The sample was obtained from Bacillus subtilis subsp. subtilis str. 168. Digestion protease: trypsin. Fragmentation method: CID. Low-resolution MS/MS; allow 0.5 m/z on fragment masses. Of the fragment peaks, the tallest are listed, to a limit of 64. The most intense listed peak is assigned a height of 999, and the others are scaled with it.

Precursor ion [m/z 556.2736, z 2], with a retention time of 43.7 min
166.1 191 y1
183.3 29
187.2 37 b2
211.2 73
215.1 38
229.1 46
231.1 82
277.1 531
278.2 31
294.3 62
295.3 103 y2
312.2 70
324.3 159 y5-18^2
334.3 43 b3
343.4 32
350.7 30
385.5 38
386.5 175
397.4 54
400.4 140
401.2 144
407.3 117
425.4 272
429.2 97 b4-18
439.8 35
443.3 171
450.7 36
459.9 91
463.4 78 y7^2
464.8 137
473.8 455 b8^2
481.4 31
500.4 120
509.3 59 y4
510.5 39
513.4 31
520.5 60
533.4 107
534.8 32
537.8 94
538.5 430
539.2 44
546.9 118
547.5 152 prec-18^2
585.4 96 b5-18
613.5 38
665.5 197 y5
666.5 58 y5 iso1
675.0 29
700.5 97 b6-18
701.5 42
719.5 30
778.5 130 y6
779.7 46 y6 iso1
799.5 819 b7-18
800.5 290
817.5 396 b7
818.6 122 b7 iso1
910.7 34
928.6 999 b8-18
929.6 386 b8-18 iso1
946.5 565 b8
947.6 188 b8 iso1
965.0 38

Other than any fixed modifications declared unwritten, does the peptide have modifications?
Negative.

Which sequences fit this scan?
EGFIRDVEF - 0.99

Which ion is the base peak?
Assignment for m/z 928.6: b8-18, i.e. the first 8 residues (EGFIRDVE), charge 1+ after loss of water.

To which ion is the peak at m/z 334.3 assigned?
m/z 334.3 corresponds to b3, i.e. the first 3 residues (EGF), charge 1+.

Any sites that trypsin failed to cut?
1: after R5.